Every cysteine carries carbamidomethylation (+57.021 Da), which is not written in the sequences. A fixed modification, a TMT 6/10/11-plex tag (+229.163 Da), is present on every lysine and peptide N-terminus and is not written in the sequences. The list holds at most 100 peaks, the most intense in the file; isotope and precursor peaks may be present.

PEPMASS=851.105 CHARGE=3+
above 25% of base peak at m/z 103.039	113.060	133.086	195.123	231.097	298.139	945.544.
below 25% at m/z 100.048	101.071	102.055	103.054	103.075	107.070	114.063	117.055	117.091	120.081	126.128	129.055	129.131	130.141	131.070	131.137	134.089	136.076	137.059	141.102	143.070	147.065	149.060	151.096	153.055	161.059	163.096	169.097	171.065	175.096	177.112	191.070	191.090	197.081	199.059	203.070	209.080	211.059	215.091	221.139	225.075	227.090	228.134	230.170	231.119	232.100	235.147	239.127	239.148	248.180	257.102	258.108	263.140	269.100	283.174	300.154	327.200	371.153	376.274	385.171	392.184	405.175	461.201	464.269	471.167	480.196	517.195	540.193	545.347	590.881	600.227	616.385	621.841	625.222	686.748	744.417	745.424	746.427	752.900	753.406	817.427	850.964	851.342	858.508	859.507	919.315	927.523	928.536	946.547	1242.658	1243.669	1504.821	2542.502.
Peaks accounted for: 231.097 (y2 +PD) | 545.347 (b3 +TIT) | 616.385 (b4 +A) | 745.424 (b5 +E) | 858.508 (b6 +L) | 945.544 (b7 +S) | 1242.658 (b10 +PAE) | 1504.821 (b12 +YV) | 927.523 (b7-H2O) | 298.139 (internal-PAE) | 300.154 (internal-VEA) | 385.171 (internal-SPAE) | 392.184 (internal-EYV) | 405.175 (internal-QEF) | 461.201 (internal-PAEY) | 101.071 (immonium Q) | 102.055 (immonium E) | 120.081 (immonium F) | 136.076 (immonium Y) | 230.170 (intact tag) | 126.128 (reporter ion) | 129.131 (reporter ion) | 130.141 (reporter ion) | 131.137 (reporter ion) | 232.100 (y2 isotope) | 746.427 (b5 isotope) | 859.507 (b6 isotope) | 946.547 (b7 isotope) | 1243.669 (b10 isotope)
Peptide: TITAELSPAEYVEAVQEFIPD
Reliability: 90%
Could also be: none
Theoretical neutral mass: 2550.2944 Da
Matched intensity: 40%
Backbone bonds with an ion: 8 of 20
Termini: one end was not made by the enzyme
Residues whose order the peaks leave open: T1-T3, P8-E10, Y11-V12, E13-I19, P20-D21

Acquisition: This sample is of Equus caballus origin. Sample conditions: material: saliva; mixed conditions: acute abdominal disease and healthy horses with pooled internal standard. Enzymatic digestion was performed using trypsin. The experiment used Q Exactive Plus as its mass spectrometer.